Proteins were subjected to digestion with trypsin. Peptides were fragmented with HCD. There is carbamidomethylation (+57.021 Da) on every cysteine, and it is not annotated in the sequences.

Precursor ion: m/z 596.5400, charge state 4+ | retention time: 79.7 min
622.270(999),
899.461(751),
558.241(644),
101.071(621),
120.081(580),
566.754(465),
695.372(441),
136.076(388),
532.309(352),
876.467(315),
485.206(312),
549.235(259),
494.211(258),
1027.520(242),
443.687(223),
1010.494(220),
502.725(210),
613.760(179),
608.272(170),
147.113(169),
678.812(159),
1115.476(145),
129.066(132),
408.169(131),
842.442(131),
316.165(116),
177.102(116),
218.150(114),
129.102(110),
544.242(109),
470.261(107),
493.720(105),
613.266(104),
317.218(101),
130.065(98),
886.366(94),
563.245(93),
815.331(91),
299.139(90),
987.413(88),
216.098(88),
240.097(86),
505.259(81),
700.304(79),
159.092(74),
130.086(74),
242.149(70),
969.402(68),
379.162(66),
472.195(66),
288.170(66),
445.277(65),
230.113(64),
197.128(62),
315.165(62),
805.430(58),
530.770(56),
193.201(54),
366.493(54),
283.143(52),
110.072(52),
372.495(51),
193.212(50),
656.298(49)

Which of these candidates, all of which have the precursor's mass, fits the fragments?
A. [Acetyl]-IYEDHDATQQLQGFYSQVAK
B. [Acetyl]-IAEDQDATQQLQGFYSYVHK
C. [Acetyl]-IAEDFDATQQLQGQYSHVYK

A, namely [Acetyl]-IYEDHDATQQLQGFYSQVAK. b and y ions matched to peaks: 21 for A, 3 for B and 1 for C.

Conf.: fairly confident
Peak labels: 147.113: y1; 218.150: y2; 317.218: y3; 445.277: y4; 532.309: y5; 695.372: y6; 842.442: y7; 899.461: y8; 1027.520: y9; 563.245: b4; 700.304: b5; 815.331: b6; 408.169: b6++; 886.366: b7; 443.687: b7++; 987.413: b8; 494.211: b8++; 1115.476: b9; 558.241: b9++; 622.270: b10++; 678.812: b11++; 129.102: y1-H2O; 130.086: y1-NH3; 1010.494: y9-NH3; 505.259: y9-H2O++; 969.402: b8-H2O; 485.206: b8-H2O++; 549.235: b9-H2O++; 613.266: b10-H2O++; 613.760: b10-NH3++; 216.098: int(SQ); 230.113: int(TQ); 379.162: int(YSQ); 101.071: imm(Q); 110.072: imm(H); 120.081: imm(F); 136.076: imm(Y)